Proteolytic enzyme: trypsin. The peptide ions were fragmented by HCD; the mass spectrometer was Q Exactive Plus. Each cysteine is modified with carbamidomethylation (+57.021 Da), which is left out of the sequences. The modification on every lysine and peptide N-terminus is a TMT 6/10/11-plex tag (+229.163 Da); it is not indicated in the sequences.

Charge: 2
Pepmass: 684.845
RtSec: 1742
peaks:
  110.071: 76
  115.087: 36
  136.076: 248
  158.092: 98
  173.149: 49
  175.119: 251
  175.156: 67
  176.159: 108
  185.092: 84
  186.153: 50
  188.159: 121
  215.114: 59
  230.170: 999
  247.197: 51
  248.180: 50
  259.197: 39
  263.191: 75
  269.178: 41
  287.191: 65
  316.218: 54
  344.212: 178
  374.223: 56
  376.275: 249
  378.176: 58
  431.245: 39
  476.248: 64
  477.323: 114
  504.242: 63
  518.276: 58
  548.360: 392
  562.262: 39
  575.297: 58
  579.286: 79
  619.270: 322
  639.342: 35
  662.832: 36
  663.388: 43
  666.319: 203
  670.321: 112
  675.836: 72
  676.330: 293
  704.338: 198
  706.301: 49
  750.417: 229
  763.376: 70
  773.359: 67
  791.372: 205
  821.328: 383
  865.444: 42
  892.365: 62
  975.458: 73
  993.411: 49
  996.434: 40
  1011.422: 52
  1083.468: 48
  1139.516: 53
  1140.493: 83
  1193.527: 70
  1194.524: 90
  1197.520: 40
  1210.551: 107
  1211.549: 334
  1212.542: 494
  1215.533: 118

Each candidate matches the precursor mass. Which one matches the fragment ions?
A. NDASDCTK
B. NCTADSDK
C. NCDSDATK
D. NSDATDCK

Answer: C
The b and y ions that match come to 5 for A, 6 for B, 13 for C and 4 for D.

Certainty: very strong
Peaks accounted for:
- 376.275: y1+
- 477.323: y2+
- 548.360: y3+
- 663.388: y4+
- 750.417: y5+
- 865.444: y6+
- 344.212: b1+
- 504.242: b2+
- 619.270: b3+
- 706.301: b4+
- 821.328: b5+
- 892.365: b6+
- 993.411: b7+
- 316.218: a1+
- 476.248: a2+
- 675.836: precursor-H2O++
- 676.330: precursor-NH3++
- 230.170: cleaved tag